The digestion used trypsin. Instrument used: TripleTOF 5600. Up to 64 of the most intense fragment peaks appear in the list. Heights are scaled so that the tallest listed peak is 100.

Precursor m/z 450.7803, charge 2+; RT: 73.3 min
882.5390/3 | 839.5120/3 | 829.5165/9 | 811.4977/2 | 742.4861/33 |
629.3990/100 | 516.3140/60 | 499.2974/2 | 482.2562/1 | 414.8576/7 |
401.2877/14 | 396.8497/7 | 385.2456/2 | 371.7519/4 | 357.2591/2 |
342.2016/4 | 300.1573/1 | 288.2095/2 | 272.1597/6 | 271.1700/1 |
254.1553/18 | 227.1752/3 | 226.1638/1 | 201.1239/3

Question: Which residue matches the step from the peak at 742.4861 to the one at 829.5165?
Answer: That is a gap of 87.0304, so it matches serine (S) (residue mass 87.0320).

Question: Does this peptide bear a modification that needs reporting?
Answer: No modification to report.

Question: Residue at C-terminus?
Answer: Arginine, symbol R.

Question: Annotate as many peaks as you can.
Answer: {"401.2877": "y3 +LLR", "516.3140": "y4 +D", "629.3990": "y5 +L", "742.4861": "y6 +I", "829.5165": "y7 +S", "272.1597": "b3 +ASI", "385.2456": "b4 +L", "811.4977": "y7-H2O", "201.1239": "internal SI", "227.1752": "internal IL", "342.2016": "internal ILD"}

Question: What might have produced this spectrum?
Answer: ASILDLLR
Match confidence: firm, 99%

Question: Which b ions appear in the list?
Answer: b3 and b4.

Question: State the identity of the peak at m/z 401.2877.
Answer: m/z: 401.2877 | Ion: y3 | Description: the last 3 residues (LLR), charge 1+